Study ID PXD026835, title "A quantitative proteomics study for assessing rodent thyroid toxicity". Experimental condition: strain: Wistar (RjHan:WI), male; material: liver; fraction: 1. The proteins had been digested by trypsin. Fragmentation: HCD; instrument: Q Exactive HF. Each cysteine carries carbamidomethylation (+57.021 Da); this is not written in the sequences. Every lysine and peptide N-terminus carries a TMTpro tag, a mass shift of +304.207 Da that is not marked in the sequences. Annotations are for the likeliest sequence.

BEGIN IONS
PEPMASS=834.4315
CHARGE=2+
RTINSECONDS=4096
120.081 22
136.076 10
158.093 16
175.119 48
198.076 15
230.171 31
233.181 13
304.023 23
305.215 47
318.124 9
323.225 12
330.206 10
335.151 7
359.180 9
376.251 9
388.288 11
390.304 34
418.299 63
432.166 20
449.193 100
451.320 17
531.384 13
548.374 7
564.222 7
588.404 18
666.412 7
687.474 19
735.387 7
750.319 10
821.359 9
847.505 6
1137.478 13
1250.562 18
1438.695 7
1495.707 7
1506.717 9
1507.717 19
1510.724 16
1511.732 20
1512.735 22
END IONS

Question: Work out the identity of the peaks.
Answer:
y1	175.119
y2	335.151
y3	449.193
y4	564.222
y6	750.319
y7	821.359
y10	1137.478
y11	1250.562
b1	418.299
b2	531.384
b3	588.404
b4	687.474
b5	847.505
y1-NH3	158.093
y2-NH3	318.124
y3-NH3	432.166
a1	390.304
cleaved tag	305.215

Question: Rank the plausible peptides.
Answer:
1. LLGVCASVDNCR: firm

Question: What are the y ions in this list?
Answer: y1, y2, y3, y4, y6, y7, y10 and y11.

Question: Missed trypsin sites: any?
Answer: No, none.

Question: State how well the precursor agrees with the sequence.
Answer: By calculation the m/z is 834.4301, which means an error of +1.7 ppm.

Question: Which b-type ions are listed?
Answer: b1, b2, b3, b4 and b5.